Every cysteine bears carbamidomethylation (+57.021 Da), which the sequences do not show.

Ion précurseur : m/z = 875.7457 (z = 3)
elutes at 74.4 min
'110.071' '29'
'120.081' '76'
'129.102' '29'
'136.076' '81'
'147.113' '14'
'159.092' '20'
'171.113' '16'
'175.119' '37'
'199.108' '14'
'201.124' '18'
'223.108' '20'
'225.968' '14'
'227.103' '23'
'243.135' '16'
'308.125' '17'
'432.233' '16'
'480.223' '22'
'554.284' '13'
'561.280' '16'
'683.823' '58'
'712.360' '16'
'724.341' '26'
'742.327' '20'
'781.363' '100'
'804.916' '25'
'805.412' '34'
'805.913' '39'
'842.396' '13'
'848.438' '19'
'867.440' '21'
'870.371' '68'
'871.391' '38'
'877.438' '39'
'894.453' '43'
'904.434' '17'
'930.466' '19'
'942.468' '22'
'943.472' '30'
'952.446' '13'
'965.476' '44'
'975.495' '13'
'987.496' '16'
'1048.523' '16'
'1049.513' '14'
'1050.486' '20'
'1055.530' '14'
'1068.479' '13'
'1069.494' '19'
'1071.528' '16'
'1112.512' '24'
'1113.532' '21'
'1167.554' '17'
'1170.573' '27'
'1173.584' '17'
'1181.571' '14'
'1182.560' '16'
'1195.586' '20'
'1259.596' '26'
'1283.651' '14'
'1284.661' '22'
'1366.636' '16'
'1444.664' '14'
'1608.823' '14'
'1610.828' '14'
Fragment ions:
781.363,y6
136.076,immonium Y
120.081,immonium F
870.371,b7
683.823,b12++
965.476,y8
894.453,y7
175.119,y1
110.071,immonium H
1259.596,y10
724.341,y5
1112.512,y9
942.468,y16++
480.223,b4
159.092,immonium W
1195.586,y10-CH4SO
742.327,b6
1048.523,y9-CH4SO
561.280,y4
1366.636,b12
171.113,int LG
432.233,y3
1444.664,y12
199.108,int PT
1181.571,b10
1068.479,b9
Peptide candidates:
- HQDVFDQPTLNAFM[Oxidation]ALGYEAWR 0.99
Chemical formula: C119H169N31O35S
Theoretical neutral mass: 2624.2118 Da
Precursor mass error: +1.3 ppm
Share of listed intensity explained: 53%
Backbone bonds with an ion: 14 of 21
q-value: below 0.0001

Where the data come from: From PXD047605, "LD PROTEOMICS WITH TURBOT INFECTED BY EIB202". Sample species: Scophthalmus maximus. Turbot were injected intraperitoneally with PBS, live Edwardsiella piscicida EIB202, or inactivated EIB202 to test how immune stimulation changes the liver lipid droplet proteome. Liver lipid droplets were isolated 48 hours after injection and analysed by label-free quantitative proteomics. Conditions of this sample: material: liver lipid droplets; time: 48 hours post-injection; treatment: PBS injection (control). The proteins had been digested by trypsin. Acquired on Q Exactive HF with HCD.